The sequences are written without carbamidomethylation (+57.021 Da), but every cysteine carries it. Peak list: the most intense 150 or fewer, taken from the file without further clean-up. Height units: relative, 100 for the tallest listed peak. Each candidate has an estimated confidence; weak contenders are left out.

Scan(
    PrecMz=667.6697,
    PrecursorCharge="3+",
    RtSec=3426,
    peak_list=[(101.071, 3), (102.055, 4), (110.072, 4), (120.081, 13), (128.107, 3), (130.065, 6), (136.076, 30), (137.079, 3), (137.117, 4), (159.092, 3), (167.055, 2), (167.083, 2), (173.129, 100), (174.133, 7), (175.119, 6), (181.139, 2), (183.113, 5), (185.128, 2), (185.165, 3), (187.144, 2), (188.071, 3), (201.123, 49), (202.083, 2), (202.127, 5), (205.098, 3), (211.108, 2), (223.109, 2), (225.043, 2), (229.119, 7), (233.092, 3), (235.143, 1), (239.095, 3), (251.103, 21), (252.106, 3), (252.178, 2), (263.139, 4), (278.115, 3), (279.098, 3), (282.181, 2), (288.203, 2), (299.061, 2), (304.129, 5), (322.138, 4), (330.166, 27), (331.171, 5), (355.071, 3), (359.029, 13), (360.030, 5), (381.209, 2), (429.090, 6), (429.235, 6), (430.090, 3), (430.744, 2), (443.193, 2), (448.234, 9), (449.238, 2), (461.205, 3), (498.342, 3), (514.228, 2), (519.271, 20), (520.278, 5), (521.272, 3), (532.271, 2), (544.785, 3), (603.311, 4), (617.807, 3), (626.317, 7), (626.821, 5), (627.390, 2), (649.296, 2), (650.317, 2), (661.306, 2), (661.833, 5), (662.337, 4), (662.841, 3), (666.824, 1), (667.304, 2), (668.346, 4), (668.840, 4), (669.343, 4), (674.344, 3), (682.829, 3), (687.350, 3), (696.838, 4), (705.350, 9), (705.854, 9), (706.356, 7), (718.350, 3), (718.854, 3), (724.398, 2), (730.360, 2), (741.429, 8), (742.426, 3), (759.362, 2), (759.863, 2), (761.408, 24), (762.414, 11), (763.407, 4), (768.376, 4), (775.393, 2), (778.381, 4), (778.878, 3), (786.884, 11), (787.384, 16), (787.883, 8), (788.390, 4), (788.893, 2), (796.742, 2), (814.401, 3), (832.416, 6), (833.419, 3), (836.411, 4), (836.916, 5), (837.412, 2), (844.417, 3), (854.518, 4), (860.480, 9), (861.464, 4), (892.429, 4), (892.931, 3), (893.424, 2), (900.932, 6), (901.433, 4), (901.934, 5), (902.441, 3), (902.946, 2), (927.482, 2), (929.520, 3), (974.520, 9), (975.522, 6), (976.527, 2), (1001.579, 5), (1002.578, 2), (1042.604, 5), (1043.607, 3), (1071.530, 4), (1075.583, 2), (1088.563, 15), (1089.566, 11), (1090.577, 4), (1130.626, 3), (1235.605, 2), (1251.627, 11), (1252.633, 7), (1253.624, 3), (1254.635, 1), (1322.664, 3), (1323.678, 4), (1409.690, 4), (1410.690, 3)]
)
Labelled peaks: 761.408 y6 | 381.209 y6 2+ | 860.480 y7 | 430.744 y7 2+ | 974.520 y8 | 1088.563 y9 | 544.785 y9 2+ | 1251.627 y10 | 626.317 y10 2+ | 1322.664 y11 | 661.833 y11 2+ | 1409.690 y12 | 705.350 y12 2+ | 786.884 y13 2+ | 836.411 y14 2+ | 900.932 y15 2+ | 201.123 b2 | 330.166 b3 | 429.235 b4 | 1071.530 y9-NH3 | 617.807 y10-NH3 2+ | 696.838 y12-NH3 2+ | 892.429 y15-NH3 2+ | 183.113 b2-H2O | 173.129 a2 | 211.108 internal EV-H2O | 223.109 internal YS-CO | 229.119 internal EV | 233.092 internal YS-H2O | 235.143 internal VY-CO | 251.103 internal YS | 263.139 internal VY | 278.115 internal YN | 304.129 internal YSA-H2O | 322.138 internal YSA | 102.055 Imm-E | 136.076 Imm-Y | 137.079 Imm-Y 13C | 174.133 a2 13C | 202.127 b2 13C | 252.106 internal YS 13C | 331.171 b3 13C | 626.821 y10 2+ 13C | 662.337 y11 2+ 13C | 662.841 y11 2+ 13C2 | 705.854 y12 2+ 13C | 706.356 y12 2+ 13C2 | 762.414 y6 13C | 787.384 y13 2+ 13C | 787.883 y13 2+ 13C2 | 788.390 y13 2+ 13C3 | 836.916 y14 2+ 13C | 837.412 y14 2+ 13C2 | 892.931 y15-NH3 2+ 13C | 901.433 y15 2+ 13C | 901.934 y15 2+ 13C2 | 902.441 y15 2+ 13C3 | 975.522 y8 13C | 976.527 y8 13C2 | 1089.566 y9 13C | 1090.577 y9 13C2 | 1252.633 y10 13C | 1323.678 y11 13C | 1410.690 y12 13C
Top hit: SIEVYSAYNNVKACLRN
Match confidence: near certain
Not ruled out: none
Modifications: only the fixed ones; Elemental formula: C86H137N25O28S; Calculated mass: 1999.9786 Da; Precursor mass error: +4.3 ppm; Share of listed intensity explained: 65%; Cleavages seen: 10 of 16; Species: Homo sapiens; Measured neutral mass: 1999.987 Da; Order not shown by the fragments: S1-I2, K12-N17

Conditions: Sampled organism(s): Homo sapiens. Sample conditions: strain: Jurkat; extract: K-GG peptide immunoprecipitation; method: SILAC triple labelling (light/medium/heavy), basic reversed-phase fractionation; fraction: basic reversed-phase fraction 4. Frag. method: HCD.